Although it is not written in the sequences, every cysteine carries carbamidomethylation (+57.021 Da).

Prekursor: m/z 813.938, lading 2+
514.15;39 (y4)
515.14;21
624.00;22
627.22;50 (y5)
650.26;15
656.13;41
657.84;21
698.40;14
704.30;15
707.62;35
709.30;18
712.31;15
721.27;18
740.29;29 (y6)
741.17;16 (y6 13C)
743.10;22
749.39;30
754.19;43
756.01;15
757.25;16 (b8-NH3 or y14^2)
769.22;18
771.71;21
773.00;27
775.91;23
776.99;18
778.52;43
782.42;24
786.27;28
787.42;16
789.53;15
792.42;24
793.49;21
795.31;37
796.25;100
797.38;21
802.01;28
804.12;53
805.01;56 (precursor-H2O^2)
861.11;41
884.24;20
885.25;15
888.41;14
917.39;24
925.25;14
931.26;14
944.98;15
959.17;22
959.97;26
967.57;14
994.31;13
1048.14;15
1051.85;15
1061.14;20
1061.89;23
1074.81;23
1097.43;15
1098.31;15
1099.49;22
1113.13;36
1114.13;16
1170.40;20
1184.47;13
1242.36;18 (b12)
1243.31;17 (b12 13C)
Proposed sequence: NEDVSSAAIILEPIR
Posterior probability: 0.90
Also possible: none found
Matched intensity: 15% | Bond coverage: 4 of 14 | Neutral mass: 1625.861 Da

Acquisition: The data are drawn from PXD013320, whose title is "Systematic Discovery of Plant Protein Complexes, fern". Sample species: Ceratopteris richardii. The sample: run type: fraction series; material: frond extract; extract: native extract, size exclusion chromatography. The peptides come from proteins digested with trypsin. The instrument used was Orbitrap Fusion. Expect fragment mass errors of up to 0.5 m/z.